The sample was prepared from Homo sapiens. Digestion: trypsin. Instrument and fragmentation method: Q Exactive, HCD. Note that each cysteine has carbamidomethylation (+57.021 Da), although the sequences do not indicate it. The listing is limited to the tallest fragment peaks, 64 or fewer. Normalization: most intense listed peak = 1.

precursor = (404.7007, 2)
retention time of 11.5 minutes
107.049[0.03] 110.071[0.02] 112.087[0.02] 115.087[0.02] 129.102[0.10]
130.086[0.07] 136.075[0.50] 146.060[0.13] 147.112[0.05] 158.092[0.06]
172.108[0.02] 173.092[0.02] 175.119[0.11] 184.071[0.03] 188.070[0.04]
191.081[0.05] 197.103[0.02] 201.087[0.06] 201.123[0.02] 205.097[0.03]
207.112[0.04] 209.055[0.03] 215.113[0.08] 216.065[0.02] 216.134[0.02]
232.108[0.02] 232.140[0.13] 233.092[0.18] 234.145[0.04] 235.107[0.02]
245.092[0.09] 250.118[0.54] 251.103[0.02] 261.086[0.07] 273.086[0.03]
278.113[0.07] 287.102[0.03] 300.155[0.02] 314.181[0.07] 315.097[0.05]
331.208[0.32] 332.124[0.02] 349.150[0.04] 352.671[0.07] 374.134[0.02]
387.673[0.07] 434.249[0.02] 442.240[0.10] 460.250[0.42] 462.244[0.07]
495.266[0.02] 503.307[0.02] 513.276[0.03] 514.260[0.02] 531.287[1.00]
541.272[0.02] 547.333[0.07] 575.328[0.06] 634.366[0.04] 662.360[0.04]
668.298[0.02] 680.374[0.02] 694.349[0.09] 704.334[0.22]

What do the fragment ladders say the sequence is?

The precursor, m/z 404.7007 with charge state 2+, has neutral mass 807.387 Da.

Series: y; read from: C-terminus; start: water plus a proton (19.018):
y1 175.119: +156.101 = R
y2 232.140: +57.021 = G
y3 331.208: +99.068 = V
y4 460.250: +129.042 = E
y5 531.287: +71.037 = A
y6 694.349: +163.062 = Y
Taking the last y ion from MH+ leaves 114.05 = N

For the b series, read from the N-terminus and start from a proton (1.007):
b2 278.113: +277.106 = tentatively N + Y, order unknown
b3 349.150: +71.037 = A

The matched peptide is NYAEVGR, calculated mass 807.388 Da.

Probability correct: 99%
Matched peaks: y1+ (175.119), y2+ (232.140), y3+ (331.208), y4+ (460.250), y5+ (531.287), y6+ (694.349), b2+ (278.113), b3+ (349.150), y1-NH3+ (158.092), y2-NH3+ (215.113), y3-NH3+ (314.181), y4-H2O+ (442.240), y5-H2O+ (513.276), y5-NH3+ (514.260), b2-NH3+ (261.086), b3-NH3+ (332.124), a2+ (250.118), int(AE-CO) (173.092), int(AE) (201.087), int(YA-CO) (207.112), int(YA) (235.107), int(AEV) (300.155), immonium R-NH3 (112.087), immonium Y (136.075)